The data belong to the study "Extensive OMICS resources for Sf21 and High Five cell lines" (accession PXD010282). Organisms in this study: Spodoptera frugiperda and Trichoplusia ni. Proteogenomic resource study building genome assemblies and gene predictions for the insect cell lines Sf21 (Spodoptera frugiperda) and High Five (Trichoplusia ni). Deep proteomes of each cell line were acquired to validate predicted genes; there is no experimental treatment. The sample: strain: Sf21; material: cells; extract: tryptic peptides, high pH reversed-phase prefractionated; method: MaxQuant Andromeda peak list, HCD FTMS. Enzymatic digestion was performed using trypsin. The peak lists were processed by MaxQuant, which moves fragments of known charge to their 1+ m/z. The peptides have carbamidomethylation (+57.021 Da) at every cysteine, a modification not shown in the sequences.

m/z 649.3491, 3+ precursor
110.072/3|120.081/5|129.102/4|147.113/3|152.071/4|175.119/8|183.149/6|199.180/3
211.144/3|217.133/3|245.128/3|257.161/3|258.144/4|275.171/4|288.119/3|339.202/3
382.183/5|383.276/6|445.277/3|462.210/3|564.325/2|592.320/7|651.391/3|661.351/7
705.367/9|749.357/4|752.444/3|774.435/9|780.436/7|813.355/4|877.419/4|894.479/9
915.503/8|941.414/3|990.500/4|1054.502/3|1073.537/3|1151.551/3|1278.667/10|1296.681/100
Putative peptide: unknown